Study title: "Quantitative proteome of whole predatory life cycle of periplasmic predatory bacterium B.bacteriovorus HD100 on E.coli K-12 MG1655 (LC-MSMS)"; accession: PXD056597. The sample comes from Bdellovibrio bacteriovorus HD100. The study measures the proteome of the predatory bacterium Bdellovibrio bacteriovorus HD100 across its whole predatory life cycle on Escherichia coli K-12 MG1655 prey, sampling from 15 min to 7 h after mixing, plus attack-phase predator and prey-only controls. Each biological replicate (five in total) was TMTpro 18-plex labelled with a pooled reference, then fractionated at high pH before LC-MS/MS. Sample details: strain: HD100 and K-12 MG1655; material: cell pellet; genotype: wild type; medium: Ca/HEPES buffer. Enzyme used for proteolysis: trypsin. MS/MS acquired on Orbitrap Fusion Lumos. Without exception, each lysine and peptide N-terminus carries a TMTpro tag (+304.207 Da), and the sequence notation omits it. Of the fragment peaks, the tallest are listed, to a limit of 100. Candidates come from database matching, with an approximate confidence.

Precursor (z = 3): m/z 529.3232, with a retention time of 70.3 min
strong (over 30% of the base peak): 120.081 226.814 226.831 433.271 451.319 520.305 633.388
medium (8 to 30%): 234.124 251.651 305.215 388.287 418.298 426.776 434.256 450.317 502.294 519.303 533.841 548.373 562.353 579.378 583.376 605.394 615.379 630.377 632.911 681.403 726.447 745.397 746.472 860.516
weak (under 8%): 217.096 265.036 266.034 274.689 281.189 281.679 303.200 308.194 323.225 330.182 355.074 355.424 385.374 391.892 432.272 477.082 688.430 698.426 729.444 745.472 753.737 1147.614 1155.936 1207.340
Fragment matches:
- 451.319: y1+
- 633.388: b3+
- 520.305: b2+
- 120.081: imm F
- 433.271: b1+
- 746.472: b4+
- 579.378: y2+
- 305.215: tag ion
- 562.353: y2-NH3+
- 605.394: a3+
- 502.294: b2-H2O+
- 726.447: y3+
- 860.516: b5+
- 615.379: b3-H2O+
- 729.444: b4-NH3+
- 281.679: y2-NH3++
Top hit: QSILNFQK (confidence 99%)
Modified residues: only the fixed ones
Elemental formula: C60[13C]14H122N14[15N]4O19
Monoisotopic mass: 1584.9485 Da
Cleavages seen: 7 of 7
From protein: Uncharacterized protein (Bd0635, Q6MQ49)
Organism: Bdellovibrio bacteriovorus
Order not shown by the fragments: none